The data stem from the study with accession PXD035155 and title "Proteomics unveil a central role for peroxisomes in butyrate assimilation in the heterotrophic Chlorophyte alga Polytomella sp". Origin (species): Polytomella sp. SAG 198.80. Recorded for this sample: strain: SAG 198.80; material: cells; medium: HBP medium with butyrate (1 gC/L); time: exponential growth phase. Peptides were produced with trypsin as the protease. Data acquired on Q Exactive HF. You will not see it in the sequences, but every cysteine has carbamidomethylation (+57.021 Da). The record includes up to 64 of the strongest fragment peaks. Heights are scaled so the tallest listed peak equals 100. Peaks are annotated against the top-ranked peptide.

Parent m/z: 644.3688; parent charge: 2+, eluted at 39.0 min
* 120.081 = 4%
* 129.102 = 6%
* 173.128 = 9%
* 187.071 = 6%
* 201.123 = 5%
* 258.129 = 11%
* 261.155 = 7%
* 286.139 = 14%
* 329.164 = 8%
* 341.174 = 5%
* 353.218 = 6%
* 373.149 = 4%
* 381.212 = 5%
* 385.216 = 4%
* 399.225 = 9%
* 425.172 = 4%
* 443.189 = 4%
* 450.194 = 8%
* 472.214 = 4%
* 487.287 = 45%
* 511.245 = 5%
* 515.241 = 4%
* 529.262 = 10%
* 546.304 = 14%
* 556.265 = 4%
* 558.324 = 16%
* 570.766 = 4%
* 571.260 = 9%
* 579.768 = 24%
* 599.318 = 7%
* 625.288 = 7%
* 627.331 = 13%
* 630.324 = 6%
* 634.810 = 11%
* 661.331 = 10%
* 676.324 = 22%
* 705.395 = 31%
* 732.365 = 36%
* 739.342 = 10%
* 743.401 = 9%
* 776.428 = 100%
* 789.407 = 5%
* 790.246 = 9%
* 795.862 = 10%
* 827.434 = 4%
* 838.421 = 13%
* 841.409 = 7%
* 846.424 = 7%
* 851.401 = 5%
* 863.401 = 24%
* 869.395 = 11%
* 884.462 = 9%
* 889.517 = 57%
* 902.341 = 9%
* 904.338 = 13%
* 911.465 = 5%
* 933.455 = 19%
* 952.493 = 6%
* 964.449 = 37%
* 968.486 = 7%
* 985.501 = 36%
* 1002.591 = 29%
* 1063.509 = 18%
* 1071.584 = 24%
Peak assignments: 487.29: y5, 558.32: y6, 705.40: y7, 776.43: y8, 889.52: y9, 1002.59: y10, 187.07: b2, 286.14: b3, 399.23: b4, 129.10: y1-H2O, 381.21: b4-H2O, 120.08: F immonium
Best match: EGVLIAFAPSGVK
Confidence: confident, 99%
Competing matches: none in contention
Precursor mass error: -0.3 ppm
Matched intensity: 36%
Cleavages seen: 7 of 12
Protein: TNase-like domain-containing protein (PPAR00522_LOCUS2987, A0A7S0YB08)
Observed mass: 1286.723 Da
Order taken from the database: E1-G2, P9-K13